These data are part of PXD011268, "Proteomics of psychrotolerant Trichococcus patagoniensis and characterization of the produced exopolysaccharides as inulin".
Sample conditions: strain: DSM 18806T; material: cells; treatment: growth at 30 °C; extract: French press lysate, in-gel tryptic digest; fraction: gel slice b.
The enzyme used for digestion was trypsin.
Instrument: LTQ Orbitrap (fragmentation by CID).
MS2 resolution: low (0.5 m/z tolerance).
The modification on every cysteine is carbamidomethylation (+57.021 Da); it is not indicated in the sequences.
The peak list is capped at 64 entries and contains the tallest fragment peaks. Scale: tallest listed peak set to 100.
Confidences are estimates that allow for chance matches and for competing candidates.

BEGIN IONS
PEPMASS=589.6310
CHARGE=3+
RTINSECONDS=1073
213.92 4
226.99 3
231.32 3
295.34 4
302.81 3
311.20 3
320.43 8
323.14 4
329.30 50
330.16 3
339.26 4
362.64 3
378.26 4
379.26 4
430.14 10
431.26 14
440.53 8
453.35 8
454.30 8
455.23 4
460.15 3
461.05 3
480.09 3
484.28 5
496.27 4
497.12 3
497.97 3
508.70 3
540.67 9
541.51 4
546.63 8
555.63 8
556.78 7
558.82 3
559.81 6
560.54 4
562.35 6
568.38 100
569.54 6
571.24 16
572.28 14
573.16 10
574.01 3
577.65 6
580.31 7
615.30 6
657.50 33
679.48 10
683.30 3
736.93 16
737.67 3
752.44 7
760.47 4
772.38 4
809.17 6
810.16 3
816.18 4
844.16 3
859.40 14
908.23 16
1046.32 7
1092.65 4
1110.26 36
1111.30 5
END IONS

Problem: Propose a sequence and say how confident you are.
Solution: FM[Oxidation]DKLTGVSDPEQKR
Certainty: 99%

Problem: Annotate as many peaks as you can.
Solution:
431.26	y3 +QKR
657.50	y5 +PE
329.30	y5++
772.38	y6 +D
859.40	y7 +S
430.14	y7++
558.82	y10++ +TGV
615.30	y11++ +L
679.48	y12++ +K
453.35	y12+++
736.93	y13++ +D
540.67	y14+++ +M[Oxidation]
752.44	b6
908.23	b8 +GV
1110.26	b10 +SD
555.63	b10++
1111.30	b10 isotope

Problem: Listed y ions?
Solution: y3, y5, y6, y7, y10, y11, y12, y13 and y14.